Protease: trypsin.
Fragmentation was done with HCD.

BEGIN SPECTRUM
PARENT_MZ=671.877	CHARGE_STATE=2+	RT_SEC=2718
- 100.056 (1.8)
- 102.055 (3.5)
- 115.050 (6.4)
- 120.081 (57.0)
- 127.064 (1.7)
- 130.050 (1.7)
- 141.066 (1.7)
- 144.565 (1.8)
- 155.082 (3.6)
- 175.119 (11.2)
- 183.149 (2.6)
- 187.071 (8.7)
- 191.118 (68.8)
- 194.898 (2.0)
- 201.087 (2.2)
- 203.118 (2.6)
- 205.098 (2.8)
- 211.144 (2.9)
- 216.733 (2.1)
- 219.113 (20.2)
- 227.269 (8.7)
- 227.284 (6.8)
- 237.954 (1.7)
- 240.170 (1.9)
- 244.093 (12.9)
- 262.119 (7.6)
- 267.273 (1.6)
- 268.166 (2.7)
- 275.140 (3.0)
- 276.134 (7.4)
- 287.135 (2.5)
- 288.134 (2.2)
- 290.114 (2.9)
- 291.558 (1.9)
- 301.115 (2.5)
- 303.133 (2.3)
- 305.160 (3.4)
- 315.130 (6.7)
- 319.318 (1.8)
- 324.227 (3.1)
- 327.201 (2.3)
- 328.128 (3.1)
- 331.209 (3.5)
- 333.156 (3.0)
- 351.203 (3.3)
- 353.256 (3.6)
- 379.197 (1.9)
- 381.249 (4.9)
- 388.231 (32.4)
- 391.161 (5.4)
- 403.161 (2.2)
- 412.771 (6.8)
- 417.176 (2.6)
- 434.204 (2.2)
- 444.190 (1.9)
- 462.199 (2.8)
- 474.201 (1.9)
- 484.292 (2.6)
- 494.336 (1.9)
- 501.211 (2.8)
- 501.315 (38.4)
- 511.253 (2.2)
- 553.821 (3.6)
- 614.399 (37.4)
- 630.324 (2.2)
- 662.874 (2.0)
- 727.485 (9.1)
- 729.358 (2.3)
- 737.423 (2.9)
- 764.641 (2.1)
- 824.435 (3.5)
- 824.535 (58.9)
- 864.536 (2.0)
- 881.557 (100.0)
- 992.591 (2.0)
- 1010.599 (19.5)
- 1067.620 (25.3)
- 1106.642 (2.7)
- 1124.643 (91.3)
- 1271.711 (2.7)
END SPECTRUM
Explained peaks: 175.119: y_1 | 331.209: y_3 | 388.231: y_4 | 501.315: y_5 | 614.399: y_6 | 727.485: y_7 | 824.535: y_8 | 412.771: y_8^2 | 881.557: y_9 | 1010.599: y_10 | 1067.620: y_11 | 1124.643: y_12 | 1271.711: y_13 | 219.113: b_2 | 276.134: b_3 | 333.156: b_4 | 462.199: b_5 | 729.358: b_8 | 484.292: y_5-17 | 864.536: y_9-17 | 992.591: y_10-18 | 1106.642: y_12-18 | 553.821: y_12-18^2 | 444.190: b_5-18 | 501.211: b_6-18 | 824.435: b_9-18 | 191.118: a_2 | 305.160: a_4 | 434.204: a_5 | 662.874: parent-18^2 | 115.050: int GG | 155.082: int GP | 183.149: int PI-28 | 187.071: int GE | 205.098: int FG | 211.144: int PI | 244.093: int GGE | 262.119: int FGG | 268.166: int GPI | 301.115: int GGEG | 324.227: int PII | 327.201: int IGGV | 381.249: int GPII | 391.161: int FGGE | 494.336: int PIIIG | 102.055: imm(E) | 120.081: imm(F)
Sequences that fit:
- AFGGEGPIIIGGVR (confidence 0.99)
Modifications: none; Formula: C61H99N17O17; Monoisotopic mass: 1341.7405 Da; Bond coverage: 12 of 13; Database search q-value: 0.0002; Observed mass: 1341.739 Da; Order taken from the database: G12-V13